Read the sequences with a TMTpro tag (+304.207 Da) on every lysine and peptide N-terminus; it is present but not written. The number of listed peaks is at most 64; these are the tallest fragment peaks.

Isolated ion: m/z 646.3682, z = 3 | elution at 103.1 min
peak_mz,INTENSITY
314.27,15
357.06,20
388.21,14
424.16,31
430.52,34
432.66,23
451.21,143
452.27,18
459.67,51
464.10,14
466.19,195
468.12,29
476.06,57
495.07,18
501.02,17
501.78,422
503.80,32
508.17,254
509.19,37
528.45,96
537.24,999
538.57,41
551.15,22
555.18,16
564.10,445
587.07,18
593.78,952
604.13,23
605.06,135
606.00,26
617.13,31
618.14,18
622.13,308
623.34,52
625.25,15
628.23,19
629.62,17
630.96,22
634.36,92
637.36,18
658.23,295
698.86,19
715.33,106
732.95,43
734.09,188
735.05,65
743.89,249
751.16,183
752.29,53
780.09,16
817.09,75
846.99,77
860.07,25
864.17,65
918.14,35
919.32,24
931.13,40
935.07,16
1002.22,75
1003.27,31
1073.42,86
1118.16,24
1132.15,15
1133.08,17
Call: AGAIDQAAALENGK (99%)
Modifications: only the fixed ones
Chemical formula: C71[13C]14H143N19[15N]4O27
Error: -2.4 ppm
Matched intensity: 78%
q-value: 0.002
Neutral mass: 1936.083 Da
Cleavage: one end was not made by the enzyme
Stretches of unproven order: A1-I4, D5-Q6
Identified fragments:
y5^2+	432.66
y1	451.21
y1 isotope	452.27
b7^2+	466.19
y6^2+	468.12
a3	476.06
b8^2+	501.78
y7^2+	503.80
y2	508.17
y2 isotope	509.19
b9^2+	537.24
b10^2+	593.78
y3-H2O	604.13
y3-NH3	605.06
y3-NH3 isotope	606.00
b4	617.13
y3	622.13
b11^2+	658.23
b12^2+	715.33
y4-NH3	734.09
y4-NH3 isotope	735.05
b13^2+ or y12-H2O^2+	743.89
y4	751.16
y4 isotope	752.29
b6	860.07
y5	864.17
b7	931.13
b8	1002.22
b8 isotope	1003.27
b9	1073.42

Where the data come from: The sample derives from Bacillus phage SPO1. Sample conditions: material: phage-infected cell lysate; extract: soluble protein after heat treatment (PISA); multiplexed conditions: buffer control, 3′3′-cGAMP 200 µM, 3′3′-cGG 200 µM; heat gradient 48–58 °C. Protein cleavage by trypsin. These are CID spectra acquired on Orbitrap Eclipse. Expect fragment mass errors of up to 0.5 m/z.